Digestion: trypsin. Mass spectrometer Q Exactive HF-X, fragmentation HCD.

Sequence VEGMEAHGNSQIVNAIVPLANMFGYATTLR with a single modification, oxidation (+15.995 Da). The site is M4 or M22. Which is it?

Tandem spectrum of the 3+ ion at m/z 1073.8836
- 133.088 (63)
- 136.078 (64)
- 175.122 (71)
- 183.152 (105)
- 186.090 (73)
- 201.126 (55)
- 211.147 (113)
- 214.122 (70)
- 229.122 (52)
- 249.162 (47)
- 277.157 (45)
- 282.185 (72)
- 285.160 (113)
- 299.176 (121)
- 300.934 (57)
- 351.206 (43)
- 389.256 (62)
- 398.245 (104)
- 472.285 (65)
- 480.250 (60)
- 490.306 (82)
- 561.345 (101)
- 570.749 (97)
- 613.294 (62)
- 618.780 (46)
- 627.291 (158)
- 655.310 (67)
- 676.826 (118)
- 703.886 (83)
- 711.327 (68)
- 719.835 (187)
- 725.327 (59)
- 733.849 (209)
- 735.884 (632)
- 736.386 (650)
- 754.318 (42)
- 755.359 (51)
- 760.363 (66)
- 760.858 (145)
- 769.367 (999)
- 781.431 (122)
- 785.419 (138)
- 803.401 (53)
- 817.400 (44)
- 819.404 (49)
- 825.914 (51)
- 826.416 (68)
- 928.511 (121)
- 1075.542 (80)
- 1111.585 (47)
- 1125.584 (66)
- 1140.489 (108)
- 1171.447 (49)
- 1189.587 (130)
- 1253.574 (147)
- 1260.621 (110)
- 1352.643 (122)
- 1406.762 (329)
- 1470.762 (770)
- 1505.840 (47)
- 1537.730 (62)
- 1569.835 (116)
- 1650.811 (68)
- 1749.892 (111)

Result: site M22, VEGMEAHGNSQIVNAIVPLANM(+15.99)FGYATTLR. Evidence: y13²⁺ at 735.884, b15²⁺ at 769.367 and y13 at 1470.762. Fits M22. Does not fit M4.

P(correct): 99%
Peaks accounted for:
Y immonium: 136.078
y1: 175.122
internal PL-CO: 183.152
internal NA: 186.090
a2: 201.126
internal PL: 211.147
internal VN: 214.122
b2: 229.122
internal PLA: 282.185
internal VNA: 285.160
internal NAI: 299.176
y3: 389.256
internal IVNA: 398.245
y4: 490.306
y5: 561.345
b11²⁺: 570.749
b12-NH3²⁺: 618.780
b12²⁺: 627.291
b13²⁺: 676.826
y13-CH4SO²⁺: 703.886
b14²⁺: 733.849
y13²⁺: 735.884
y13²⁺ iso1: 736.386
b15-H2O²⁺: 760.363
b15-NH3²⁺: 760.858
b15²⁺: 769.367
y7: 781.431
y14²⁺: 785.419
b16-NH3²⁺: 817.400
b16²⁺: 825.914
b16²⁺ iso1: 826.416
y9: 1075.542
y10-CH4SO: 1125.584
b11: 1140.489
y10: 1189.587
b12: 1253.574
y11: 1260.621
b13: 1352.643
y13-CH4SO: 1406.762
y13: 1470.762
y14-CH4SO: 1505.840
b15: 1537.730
y14: 1569.835
b16: 1650.811
b17: 1749.892